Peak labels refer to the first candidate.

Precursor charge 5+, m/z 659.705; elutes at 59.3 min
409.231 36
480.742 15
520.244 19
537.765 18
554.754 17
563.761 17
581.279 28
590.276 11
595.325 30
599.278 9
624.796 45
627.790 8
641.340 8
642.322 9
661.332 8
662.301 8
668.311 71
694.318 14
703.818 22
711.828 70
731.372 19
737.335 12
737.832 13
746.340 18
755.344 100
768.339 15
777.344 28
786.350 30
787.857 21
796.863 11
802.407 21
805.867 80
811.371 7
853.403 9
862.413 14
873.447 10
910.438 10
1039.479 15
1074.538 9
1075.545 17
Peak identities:
- 409.231: y3 +PHR
- 731.372: y7
- 802.407: y8 +A
- 873.447: y9 +A
- 480.742: y10++ +S
- 537.765: y11++ +N
- 581.279: y12++ +S
- 624.796: y13++ +S
- 668.311: y14++ +S
- 711.828: y15++ +S
- 755.344: y16++ +S
- 805.867: y17++ +T
- 862.413: y18++ +L
- 910.438: b9
- 1039.479: b10 +E
- 520.244: b10++
- 563.761: b11++ +S
- 599.278: b12++ +A
- 627.790: b13++ +G
- 786.350: b16++ +STE
- 746.340: y16-H2O++
- 796.863: y17-H2O++
- 853.403: y18-H2O++
- 554.754: b11-H2O++
- 590.276: b12-H2O++
- 662.301: b14-H2O++
- 777.344: b16-H2O++
What it could be:
* VSLQHSSGNESAGSTELTSSSSSNSAAAGGHPHR (firm)
Modifications: none
Formula: C130H208N46O55
Explained intensity: 80%
Bonds covered: 18 of 33
Source protein: LD36178p (gig, Q7K0T0)
Residues the ladder does not order: V1-N9, S14-E16, A28-H31, P32-R34

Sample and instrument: Sample origin: Drosophila melanogaster. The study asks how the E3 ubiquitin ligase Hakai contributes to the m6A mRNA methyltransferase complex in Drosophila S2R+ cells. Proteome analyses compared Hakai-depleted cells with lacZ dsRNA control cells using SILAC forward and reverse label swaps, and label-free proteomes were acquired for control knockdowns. The sample: strain: S2R+; material: cells; genotype: control knockdown (lacZ dsRNA). The digesting enzyme was trypsin. Measured on Q Exactive Plus (HCD).